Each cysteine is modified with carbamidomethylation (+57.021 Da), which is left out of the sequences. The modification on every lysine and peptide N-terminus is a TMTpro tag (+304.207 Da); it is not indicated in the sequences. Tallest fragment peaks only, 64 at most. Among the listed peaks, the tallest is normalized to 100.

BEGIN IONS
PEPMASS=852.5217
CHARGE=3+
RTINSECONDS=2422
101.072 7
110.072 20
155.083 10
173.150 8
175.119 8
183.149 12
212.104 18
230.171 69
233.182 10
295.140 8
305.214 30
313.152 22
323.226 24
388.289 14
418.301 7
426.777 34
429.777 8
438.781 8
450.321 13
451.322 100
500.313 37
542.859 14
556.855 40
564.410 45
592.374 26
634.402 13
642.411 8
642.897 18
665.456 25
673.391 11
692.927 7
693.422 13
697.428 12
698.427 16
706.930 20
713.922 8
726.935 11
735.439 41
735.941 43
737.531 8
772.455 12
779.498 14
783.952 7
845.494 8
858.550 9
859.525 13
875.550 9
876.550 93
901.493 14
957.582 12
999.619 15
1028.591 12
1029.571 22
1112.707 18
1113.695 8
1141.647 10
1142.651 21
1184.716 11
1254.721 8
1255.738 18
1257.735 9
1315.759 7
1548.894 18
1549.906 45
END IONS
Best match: KDFIATQGPLPNTLK
Probability: 0.99
Modifications: only the fixed ones
Theoretical neutral mass: 2554.5304 Da
Precursor mass error: +5.0 ppm
Share of listed intensity explained: 63%
Bonds covered: 13 of 14
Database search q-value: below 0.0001
Protein match: Receptor-type tyrosine-protein phosphatase eta (Ptprj, Q64455)
Protein's organism: Mus musculus
Observed mass: 2554.543 Da
Order not fixed by the main ion series: P9-L10
Assigned peaks: 101.07 (imm(Q)) | 155.08 (internal GP) | 212.10 (internal PN) | 295.14 (internal PNT-H2O) | 305.21 (intact tag) | 313.15 (internal PNT) | 426.78 (b2^2) | 429.78 (y5-H2O^2) | 438.78 (y5^2) | 451.32 (y1) | 500.31 (b3^2) | 556.86 (b4^2) | 564.41 (y2) | 592.37 (b5^2) | 642.90 (b6^2) | 665.46 (y3) | 706.93 (b7^2) | 713.92 (y11-NH3^2) | 726.94 (b8-NH3^2) | 735.44 (b8^2) | 735.94 (b8^2 iso1) | 737.53 (b1) | 779.50 (y4) | 858.55 (y5-H2O) | 859.53 (y5-NH3) | 876.55 (y5) | 999.62 (b3) | 1112.71 (b4) | 1548.89 (b9-H2O) | 1549.91 (b9-NH3)

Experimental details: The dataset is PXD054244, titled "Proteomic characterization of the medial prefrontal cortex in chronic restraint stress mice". The sample comes from Mus musculus. Conditions of this sample: material: medial prefrontal cortex. Digestion: trypsin. Instrument for these spectra: Orbitrap Fusion Lumos.